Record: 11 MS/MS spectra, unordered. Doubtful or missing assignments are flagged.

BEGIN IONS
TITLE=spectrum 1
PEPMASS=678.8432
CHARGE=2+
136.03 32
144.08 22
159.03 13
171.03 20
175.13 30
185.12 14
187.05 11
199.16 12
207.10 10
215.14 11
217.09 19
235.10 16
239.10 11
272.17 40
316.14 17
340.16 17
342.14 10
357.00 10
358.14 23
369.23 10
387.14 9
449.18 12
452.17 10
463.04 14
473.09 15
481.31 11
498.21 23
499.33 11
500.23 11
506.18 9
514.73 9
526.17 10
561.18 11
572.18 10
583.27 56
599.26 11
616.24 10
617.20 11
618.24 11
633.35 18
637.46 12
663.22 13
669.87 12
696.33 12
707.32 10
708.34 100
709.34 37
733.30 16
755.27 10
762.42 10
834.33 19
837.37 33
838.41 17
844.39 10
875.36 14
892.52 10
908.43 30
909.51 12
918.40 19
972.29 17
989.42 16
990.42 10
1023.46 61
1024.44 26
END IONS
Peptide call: FSVN(+0.98)AEPIPEPR, 98%
Calculated mass: 1355.6721 Da
Intensity explained: 43%
Bond coverage: 8 of 11
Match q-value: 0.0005
Assigned peaks: 708.34 y6, 1023.46 y9, 272.17 y2, 709.34 y6 isotope, 837.37 y7, 908.43 y8, 175.13 y1, 1024.44 y9 isotope, 498.21 y4, 217.09 b2-H2O, 838.41 y7 isotope, 316.14 b3-H2O, 235.10 b2, 909.51 y8 isotope, 669.87 parent-H2O 2+, 449.18 b4, 207.10 a2

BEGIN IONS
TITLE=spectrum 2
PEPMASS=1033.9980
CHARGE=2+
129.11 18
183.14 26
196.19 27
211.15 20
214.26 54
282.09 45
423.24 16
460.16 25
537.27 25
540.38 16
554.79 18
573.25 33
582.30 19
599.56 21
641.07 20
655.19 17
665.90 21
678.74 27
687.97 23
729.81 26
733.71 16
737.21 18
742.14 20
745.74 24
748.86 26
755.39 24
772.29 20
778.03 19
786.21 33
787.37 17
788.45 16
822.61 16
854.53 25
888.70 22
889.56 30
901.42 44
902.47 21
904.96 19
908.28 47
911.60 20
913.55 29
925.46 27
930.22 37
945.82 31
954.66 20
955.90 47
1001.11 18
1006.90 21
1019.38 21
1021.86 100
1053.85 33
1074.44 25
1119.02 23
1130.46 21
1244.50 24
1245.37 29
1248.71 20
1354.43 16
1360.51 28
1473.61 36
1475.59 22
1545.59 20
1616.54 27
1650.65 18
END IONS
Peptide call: QIPIAANDNGGNDVN(+0.98)NVNAR, 45%; alternatively QIPIAANDNGGNDVNNVN(+0.98)AR, 10%; alternatively QIPIAANDNGGN(+0.98)DVNNVNAR, 10%
These differ only in where the modification sits.
Assigned peaks for the leading candidate: 214.26 a2, 1473.61 y14, 573.25 y5, 913.55 y18 2+, 537.27 y10 2+, 1244.50 y12, 1130.46 y11

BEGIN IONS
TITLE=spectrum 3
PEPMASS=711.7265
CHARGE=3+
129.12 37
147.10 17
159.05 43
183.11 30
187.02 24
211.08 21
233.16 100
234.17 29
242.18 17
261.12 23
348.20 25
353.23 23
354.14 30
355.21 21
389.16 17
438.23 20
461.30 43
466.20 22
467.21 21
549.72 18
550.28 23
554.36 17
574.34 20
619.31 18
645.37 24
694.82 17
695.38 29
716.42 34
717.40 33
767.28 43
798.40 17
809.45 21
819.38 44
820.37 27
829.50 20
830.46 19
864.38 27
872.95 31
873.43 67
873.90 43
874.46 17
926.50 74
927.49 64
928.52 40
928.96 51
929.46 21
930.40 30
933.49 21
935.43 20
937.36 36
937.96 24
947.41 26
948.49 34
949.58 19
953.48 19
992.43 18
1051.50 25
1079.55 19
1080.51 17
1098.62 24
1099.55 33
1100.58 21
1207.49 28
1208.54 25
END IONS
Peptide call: FLQGAIDSPQKPLAAIIGGSK + a sodium ion in place of a proton (+21.982 Da) (site open), 90%
From protein: Phosphoglycerate kinase (pgk, Q10Z46)
Protein positions: 181-201
Assigned peaks: 233.16 a2, 926.50 y10, 873.43 y18 2+, 461.30 y5, 767.28 b7, 129.12 y1-H2O, 937.36 y19 2+, 716.42 y8, 1207.49 b11, 1208.54 b11 isotope, 348.20 y4, 645.37 y7, 261.12 b2, 933.49 b9-H2O, 809.45 y16 2+, 574.34 y6, 829.50 y9, 1079.55 b10, 147.10 y1, 389.16 b3

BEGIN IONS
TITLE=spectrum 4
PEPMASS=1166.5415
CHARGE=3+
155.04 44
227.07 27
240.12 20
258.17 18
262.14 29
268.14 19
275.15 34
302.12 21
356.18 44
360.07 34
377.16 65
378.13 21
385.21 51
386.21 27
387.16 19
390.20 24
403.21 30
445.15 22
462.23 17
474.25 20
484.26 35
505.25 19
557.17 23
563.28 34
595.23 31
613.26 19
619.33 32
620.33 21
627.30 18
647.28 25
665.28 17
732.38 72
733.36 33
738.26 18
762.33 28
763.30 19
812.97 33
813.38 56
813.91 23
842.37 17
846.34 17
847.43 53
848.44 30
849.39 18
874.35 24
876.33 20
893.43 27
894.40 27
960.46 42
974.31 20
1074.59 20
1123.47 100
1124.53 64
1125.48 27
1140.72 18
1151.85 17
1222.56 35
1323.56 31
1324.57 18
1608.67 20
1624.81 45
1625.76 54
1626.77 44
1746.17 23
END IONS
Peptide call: FNDIN(+0.98)GNNVM(+15.99)DPEEPGLPGFTVYLDLNDDKK, 40%; alternatively FNDINGN(+0.98)NVM(+15.99)DPEEPGLPGFTVYLDLNDDKK, 10%; alternatively FNDINGNN(+0.98)VM(+15.99)DPEEPGLPGFTVYLDLNDDKK, 5%
These differ only in where the modification sits.
Assigned peaks for the leading candidate: 1123.47 y9, 732.38 y6, 377.16 b3, 1124.53 y9 isotope, 813.38 y14 2+, 1625.76 y14 isotope, 847.43 y7, 1624.81 y14, 960.46 y8, 1222.56 y10, 275.15 y2, 360.07 b3-NH3, 733.36 y6 isotope, 619.33 y5, 1323.56 y11, 848.44 y7 isotope, 262.14 b2, 390.20 y3, 378.13 b3 isotope, 505.25 y4, 1324.57 y11 isotope, 258.17 y2-NH3, 462.23 a4

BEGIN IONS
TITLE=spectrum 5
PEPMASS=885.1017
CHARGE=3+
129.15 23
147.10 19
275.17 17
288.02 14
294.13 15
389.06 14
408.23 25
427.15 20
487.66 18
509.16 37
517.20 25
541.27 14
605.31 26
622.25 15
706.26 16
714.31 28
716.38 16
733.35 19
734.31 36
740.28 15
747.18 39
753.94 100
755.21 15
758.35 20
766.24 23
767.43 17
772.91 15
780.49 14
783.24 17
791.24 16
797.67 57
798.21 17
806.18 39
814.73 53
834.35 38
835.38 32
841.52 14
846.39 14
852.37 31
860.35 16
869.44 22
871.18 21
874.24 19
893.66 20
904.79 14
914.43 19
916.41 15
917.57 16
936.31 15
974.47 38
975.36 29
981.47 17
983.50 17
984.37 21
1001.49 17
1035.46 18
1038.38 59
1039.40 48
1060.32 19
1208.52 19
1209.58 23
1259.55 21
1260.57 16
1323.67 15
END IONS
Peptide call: IDKDNQSISITDN(+0.98)GIGM(+15.99)TTDEIKK, 80%
Assigned peaks: 1038.38 y9, 1039.40 y9 isotope, 834.35 y7, 714.31 b6, 517.20 y4, 984.37 b9-NH3, 1208.52 y11, 914.43 b8, 147.10 y1, 733.35 y6, 783.24 b7-H2O, 275.17 y2, 981.47 y8, 1001.49 b9, 716.38 y6-NH3, 1323.67 y12

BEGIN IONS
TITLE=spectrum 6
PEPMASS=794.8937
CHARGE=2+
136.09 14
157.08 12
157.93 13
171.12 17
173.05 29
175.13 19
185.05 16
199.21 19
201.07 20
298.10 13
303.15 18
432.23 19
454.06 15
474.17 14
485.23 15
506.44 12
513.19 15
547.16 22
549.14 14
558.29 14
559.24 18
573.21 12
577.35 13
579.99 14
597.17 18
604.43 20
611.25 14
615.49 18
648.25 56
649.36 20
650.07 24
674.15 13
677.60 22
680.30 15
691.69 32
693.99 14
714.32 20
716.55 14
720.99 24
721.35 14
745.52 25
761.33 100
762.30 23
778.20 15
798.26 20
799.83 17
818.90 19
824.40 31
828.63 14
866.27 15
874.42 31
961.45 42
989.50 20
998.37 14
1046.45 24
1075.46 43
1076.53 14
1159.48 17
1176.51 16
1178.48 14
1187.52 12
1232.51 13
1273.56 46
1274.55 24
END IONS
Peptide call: SLDPTNSILTDEQR, 99%
Calculated mass: 1587.7740 Da
Intensity explained: 45%
Bond coverage: 12 of 13
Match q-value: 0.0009
From protein: Transketolase-like (Tery_0721, Q118C1)
Protein positions: 19-32
Termini: one end was not made by the enzyme
Assigned peaks: 761.33 y6, 648.25 y5, 1273.56 y11, 1075.46 y9, 961.45 y8, 874.42 y7, 173.05 a2, 1274.55 y11 isotope, 762.30 y6 isotope, 547.16 y4, 649.36 y5 isotope, 201.07 b2, 432.23 y3, 175.13 y1, 303.15 y2, 1159.48 y10-NH3, 1176.51 y10, 611.25 b6-NH3, 1076.53 y9 isotope, 298.10 b3-H2O, 157.08 y1-H2O

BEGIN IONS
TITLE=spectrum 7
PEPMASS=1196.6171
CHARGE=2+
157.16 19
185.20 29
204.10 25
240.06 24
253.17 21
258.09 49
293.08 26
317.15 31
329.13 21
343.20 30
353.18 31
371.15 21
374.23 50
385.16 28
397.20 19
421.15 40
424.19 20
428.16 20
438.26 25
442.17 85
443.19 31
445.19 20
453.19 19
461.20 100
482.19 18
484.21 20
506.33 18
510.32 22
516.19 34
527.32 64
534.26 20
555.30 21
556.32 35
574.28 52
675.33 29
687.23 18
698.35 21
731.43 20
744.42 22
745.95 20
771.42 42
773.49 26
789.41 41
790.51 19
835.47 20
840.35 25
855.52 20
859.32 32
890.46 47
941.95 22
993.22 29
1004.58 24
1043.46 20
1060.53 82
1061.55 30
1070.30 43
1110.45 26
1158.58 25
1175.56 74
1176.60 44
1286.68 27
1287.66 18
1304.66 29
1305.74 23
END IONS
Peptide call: AIAEGIYEQLEN(+0.98)GITNTLSGLGK, 90%
Calculated mass: 2391.2169 Da
Intensity explained: 53%
Bond coverage: 16 of 22
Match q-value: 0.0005
From protein: Thylakoid lumen protein (Tery_3424, Q10Z04)
Protein positions: 14-36
Assigned peaks: 461.20 y5, 442.17 b5, 1060.53 y11, 1175.56 y12, 574.28 y6, 374.23 y4, 890.46 y9, 1176.60 y12 isotope, 771.42 y8-H2O, 789.41 y8, 556.32 y6-H2O, 317.15 y3, 443.19 b5 isotope, 1061.55 y11 isotope, 675.33 y7, 185.20 b2, 1304.66 y13, 385.16 b4, 773.49 y15 2+, 204.10 y2, 1158.58 y12-NH3, 1004.58 y19 2+, 1305.74 y13 isotope, 555.30 b6, 424.19 b5-H2O, 790.51 y8 isotope, 157.16 a2

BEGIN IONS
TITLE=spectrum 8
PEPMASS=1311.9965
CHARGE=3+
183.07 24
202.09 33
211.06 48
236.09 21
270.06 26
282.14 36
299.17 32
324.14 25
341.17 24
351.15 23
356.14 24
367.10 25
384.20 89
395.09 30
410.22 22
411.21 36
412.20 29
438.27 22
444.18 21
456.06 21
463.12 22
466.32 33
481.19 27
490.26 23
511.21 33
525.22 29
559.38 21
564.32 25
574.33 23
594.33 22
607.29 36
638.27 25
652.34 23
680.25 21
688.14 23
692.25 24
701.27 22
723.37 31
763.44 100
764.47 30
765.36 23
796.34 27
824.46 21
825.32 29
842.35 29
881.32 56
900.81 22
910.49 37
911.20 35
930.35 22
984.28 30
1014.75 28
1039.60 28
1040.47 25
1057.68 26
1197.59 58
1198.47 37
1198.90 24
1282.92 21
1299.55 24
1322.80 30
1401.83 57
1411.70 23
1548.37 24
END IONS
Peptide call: SNPLLSLNYEPAIQALGGDYYDEVLSAEFPQHILR at M+1, 90%
Calculated mass: 3931.9632 Da
Intensity explained: 34%
Bond coverage: 10 of 34
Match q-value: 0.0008
From protein: Protein nucleotidyltransferase YdiU (ydiU, Q115Q9)
Protein positions: 2-36
Assigned peaks: 763.44 y6, 384.20 y3-NH3 or a4, 1197.59 y10, 1401.83 y25 2+, 1198.47 y10 isotope, 910.49 y7, 911.20 b18-H2O 2+, 202.09 b2, 299.17 b3, 764.47 y6 isotope, 395.09 b4-NH3, 525.22 b5, 1039.60 y8, 1299.55 b12, 594.33 b6-H2O, 1282.92 y34 3+

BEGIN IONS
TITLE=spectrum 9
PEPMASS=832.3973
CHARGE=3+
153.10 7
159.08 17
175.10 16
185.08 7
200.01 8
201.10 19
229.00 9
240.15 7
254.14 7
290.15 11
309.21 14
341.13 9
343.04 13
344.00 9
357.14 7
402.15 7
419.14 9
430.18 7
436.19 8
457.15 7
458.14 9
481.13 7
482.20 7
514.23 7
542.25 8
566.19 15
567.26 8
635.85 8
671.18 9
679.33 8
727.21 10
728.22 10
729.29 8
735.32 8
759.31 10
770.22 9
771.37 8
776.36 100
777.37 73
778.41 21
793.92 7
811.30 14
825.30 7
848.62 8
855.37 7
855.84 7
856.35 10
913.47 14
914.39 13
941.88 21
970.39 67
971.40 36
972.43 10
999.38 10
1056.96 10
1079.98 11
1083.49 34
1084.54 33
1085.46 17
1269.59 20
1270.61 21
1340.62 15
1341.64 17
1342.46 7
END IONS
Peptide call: VGPMNN(+0.98)GDGLAQAWLGHPIFEDR, 80%; alternatively VGPMNNGDGLAQ(+0.98)AWLGHPIFEDR, 5%; alternatively VGPMN(+0.98)NGDGLAQAWLGHPIFEDR, 5%
These differ only in where the modification sits.
From protein: Photosystem II CP47 reaction center protein (psbB, Q10VU0)
Protein positions: 327-349
Assigned peaks for the leading candidate: 776.36 y6, 970.39 y8, 971.40 y8 isotope, 1083.49 y9, 941.88 y17 2+, 1269.59 y10, 159.08 imm W, 175.10 y1, 566.19 y4, 1340.62 y11, 913.47 y7, 290.15 y2, 999.38 y18 2+ or a11, 759.31 y6-NH3, 671.18 b7 or y11 2+, 770.22 y13 2+, 419.14 y3, 679.33 y5, 542.25 y9 2+, 735.32 y12 2+, 254.14 b3, 855.37 y15 2+, 825.30 b9-H2O, 402.15 y3-NH3, 457.15 y7 2+, 357.14 a4, 481.13 b5-H2O

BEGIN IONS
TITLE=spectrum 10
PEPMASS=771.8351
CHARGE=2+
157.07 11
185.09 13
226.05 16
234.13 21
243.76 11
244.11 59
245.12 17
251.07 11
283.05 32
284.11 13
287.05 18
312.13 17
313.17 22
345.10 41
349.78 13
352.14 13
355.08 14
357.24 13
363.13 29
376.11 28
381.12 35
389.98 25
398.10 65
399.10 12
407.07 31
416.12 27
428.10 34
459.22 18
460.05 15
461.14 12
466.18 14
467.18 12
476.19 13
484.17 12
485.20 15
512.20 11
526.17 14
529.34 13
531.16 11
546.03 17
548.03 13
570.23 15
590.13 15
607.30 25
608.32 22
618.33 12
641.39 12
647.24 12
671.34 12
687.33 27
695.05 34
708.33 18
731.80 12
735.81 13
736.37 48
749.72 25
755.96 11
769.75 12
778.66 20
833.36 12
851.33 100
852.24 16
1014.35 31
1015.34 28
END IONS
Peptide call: EGNDLYN(+0.98)EMIESK, 98%
Calculated mass: 1541.6556 Da
Intensity explained: 34%
Bond coverage: 8 of 12
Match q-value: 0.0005
From protein: ATP synthase subunit beta (atpD, Q10Z38)
Protein positions: 198-210
Assigned peaks: 851.33 y7, 398.10 b4-H2O, 736.37 y6, 283.05 b3-H2O, 1014.35 y8, 363.13 y3, 416.12 b4, 607.30 y5, 234.13 y2, 459.22 y4-NH3, 852.24 y7 isotope, 529.34 b5, 476.19 y4, 833.36 y7-H2O, 512.20 b5-NH3

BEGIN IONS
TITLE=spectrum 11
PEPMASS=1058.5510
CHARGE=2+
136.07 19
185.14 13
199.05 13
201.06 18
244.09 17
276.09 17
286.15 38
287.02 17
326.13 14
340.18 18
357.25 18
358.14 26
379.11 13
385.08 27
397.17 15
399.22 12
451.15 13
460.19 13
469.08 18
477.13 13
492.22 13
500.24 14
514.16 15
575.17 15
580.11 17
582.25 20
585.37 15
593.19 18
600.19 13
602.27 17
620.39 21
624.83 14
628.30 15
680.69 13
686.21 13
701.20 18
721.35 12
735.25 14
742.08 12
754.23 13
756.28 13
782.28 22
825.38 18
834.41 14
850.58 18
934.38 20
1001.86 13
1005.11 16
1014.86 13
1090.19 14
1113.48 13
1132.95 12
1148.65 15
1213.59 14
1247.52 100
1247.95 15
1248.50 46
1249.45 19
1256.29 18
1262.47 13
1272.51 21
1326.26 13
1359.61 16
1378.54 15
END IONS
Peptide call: DLGVIELEPTVTNDQIGFR, 70%
Assigned peaks: 1247.52 y11, 286.15 b3, 385.08 b4, 620.39 y5, 357.25 a4, 201.06 a2, 602.27 y5-H2O, 1359.61 y12-NH3, 1148.65 b11-H2O, 735.25 y6, 492.22 y4, 379.11 y3

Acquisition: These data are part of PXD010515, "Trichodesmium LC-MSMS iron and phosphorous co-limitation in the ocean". Species of origin: Trichodesmium erythraeum IMS101. Protein cleavage by trypsin. Mass spectrometer: Orbitrap Fusion. Fragment masses are of low resolution, good to about 0.5 m/z.